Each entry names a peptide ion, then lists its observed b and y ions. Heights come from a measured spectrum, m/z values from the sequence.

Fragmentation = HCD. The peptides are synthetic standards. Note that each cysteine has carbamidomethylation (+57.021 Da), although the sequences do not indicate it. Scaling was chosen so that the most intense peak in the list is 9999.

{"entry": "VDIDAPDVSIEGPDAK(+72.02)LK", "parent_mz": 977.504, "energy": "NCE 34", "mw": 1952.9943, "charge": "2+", "peaks": [[1626.822,1135,"y15"],[1511.795,752,"y14"],[1440.758,9999,"y13"],[1343.705,1328,"y12"],[1228.678,2189,"y11"],[1129.610,5610,"y10"],[1042.578,2212,"y9"],[929.494,4345,"y8"],[800.451,7079,"y7"],[743.430,2317,"y6"],[720.883,446,"y13^2+"],[614.843,348,"y11^2+"],[531.350,1992,"y4"],[514.251,1027,"b5"],[460.313,1745,"y3"],[443.214,1627,"b4"],[328.187,367,"b3"],[260.197,843,"y2"],[215.103,2368,"b2"],[147.113,871,"y1"]]}

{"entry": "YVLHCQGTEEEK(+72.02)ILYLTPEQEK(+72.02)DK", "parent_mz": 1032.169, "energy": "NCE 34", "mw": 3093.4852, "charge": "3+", "peaks": [[1435.731,980,"y11"],[1322.647,2264,"y10"],[1159.584,3696,"y9"],[1046.500,5439,"y8"],[945.452,9999,"y7"],[848.400,972,"y6"],[719.357,1444,"y5"],[473.230,819,"y7^2+"],[462.256,1766,"y3"],[376.223,634,"b3"],[263.139,2046,"b2"],[147.113,1714,"y1"]]}

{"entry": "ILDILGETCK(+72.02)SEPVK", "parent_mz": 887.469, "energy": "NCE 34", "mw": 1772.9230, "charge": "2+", "peaks": [[1206.567,942,"y10"],[759.425,604,"y6"],[754.435,73,"b7"],[625.392,70,"b6"],[603.787,59,"y10^2+"],[568.370,152,"b5"],[559.309,1093,"y5"],[472.277,497,"y4"],[455.286,1742,"b4"],[343.234,2418,"y3"],[342.202,9999,"b3"],[246.181,426,"y2"],[227.175,2656,"b2"],[147.113,911,"y1"]]}